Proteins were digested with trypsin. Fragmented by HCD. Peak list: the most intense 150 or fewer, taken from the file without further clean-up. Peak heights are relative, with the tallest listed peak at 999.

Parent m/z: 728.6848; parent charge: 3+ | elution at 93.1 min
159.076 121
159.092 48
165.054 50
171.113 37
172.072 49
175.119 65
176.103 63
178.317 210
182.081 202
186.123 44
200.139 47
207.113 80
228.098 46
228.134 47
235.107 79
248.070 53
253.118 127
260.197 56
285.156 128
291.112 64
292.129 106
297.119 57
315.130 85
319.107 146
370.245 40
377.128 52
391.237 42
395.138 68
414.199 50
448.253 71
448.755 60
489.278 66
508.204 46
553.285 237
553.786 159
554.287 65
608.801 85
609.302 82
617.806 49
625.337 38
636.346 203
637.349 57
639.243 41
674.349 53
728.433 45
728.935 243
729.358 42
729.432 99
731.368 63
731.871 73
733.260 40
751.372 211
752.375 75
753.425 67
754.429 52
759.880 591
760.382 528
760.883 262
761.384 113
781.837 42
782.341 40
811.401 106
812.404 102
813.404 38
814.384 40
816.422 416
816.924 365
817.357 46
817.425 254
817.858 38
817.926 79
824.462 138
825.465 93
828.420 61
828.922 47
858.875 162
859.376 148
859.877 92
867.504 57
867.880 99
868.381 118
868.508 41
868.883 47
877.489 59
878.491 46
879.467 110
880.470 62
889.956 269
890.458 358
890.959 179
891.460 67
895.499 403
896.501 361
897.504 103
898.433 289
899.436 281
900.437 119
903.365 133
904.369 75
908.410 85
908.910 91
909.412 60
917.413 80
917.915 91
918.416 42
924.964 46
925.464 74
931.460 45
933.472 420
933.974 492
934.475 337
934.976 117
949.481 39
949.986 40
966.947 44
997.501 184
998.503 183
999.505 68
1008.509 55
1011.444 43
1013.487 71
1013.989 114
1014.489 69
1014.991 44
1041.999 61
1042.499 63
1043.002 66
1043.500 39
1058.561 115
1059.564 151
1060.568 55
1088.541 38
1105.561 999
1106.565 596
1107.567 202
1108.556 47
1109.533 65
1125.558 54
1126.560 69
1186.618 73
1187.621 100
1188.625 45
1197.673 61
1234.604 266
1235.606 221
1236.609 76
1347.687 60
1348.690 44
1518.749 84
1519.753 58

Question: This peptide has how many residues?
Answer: Residues: 19.

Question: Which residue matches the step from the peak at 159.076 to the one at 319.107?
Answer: The observed gap, 160.031, agrees with the residue mass of cysteine (C) with carbamidomethylation, 160.031.

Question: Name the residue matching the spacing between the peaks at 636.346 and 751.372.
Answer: The separation is 115.026, consistent with aspartate (D) at residue mass 115.027.

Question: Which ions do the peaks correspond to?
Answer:
| m/z | ion |
|---|---|
| 175.119 | y1 |
| 489.278 | y4 |
| 636.346 | y5 |
| 751.372 | y6 |
| 879.467 | y7 |
| 1008.509 | y8 |
| 1105.561 | y9 |
| 553.285 | y9^2 |
| 1234.604 | y10 |
| 617.806 | y10^2 |
| 1347.687 | y11 |
| 674.349 | y11^2 |
| 731.368 | y12^2 |
| 1518.749 | y13 |
| 759.880 | y13^2 |
| 816.422 | y14^2 |
| 889.956 | y15^2 |
| 933.472 | y16^2 |
| 1013.487 | y17^2 |
| 1041.999 | y18^2 |
| 159.076 | b2 |
| 319.107 | b3 |
| 1088.541 | y9-NH3 |
| 608.801 | y10-H2O^2 |
| 924.964 | y16-NH3^2 |
| 291.112 | a3 |
| 171.113 | internal LG |
| 172.072 | internal GN |
| 200.139 | internal NI-CO |
| 207.113 | internal SF-CO |
| 228.134 | internal NI |
| 235.107 | internal SF |
| 248.070 | internal C[Carbamidomethyl]S |
| 285.156 | internal LGN |
| 377.128 | internal C[Carbamidomethyl]SF-H2O |
| 395.138 | internal C[Carbamidomethyl]SF |
| 414.199 | internal GNIE |
| 553.786 | y9^2+i |
| 554.287 | y9^2+2i |
| 609.302 | y10-H2O^2+i |
| 637.349 | y5+i |
| 731.871 | y12^2+i |
| 752.375 | y6+i |
| 760.382 | y13^2+i |
| 760.883 | y13^2+2i |
| 761.384 | y13^2+3i |
| 816.924 | y14^2+i |
| 817.425 | y14^2+2i |
| 817.926 | y14^2+3i |
| 880.470 | y7+i |
| 890.458 | y15^2+i |
| 890.959 | y15^2+2i |
| 891.460 | y15^2+3i |
| 925.464 | y16-NH3^2+i |
| 933.974 | y16^2+i |
| 934.475 | y16^2+2i |
| 934.976 | y16^2+3i |
| 1013.989 | y17^2+i |
| 1014.489 | y17^2+2i |
| 1014.991 | y17^2+3i |
| 1042.499 | y18^2+i |
| 1043.002 | y18^2+2i |
| 1043.500 | y18^2+3i |
| 1106.565 | y9+i |
| 1107.567 | y9+2i |
| 1235.606 | y10+i |
| 1236.609 | y10+2i |
| 1348.690 | y11+i |
| 1519.753 | y13+i |

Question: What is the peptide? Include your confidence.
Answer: TGC[Carbamidomethyl]SFLGNIEPEKDFSVQR
Conf.: confident, 99%

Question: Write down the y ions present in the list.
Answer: y1, y4, y5, y6, y7, y8, y9, y10, y11, y12, y13, y14, y15, y16, y17 and y18.

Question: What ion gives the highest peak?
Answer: m/z: 1105.561 | Ion: y9 | Description: the last 9 residues (PEKDFSVQR), charge 1+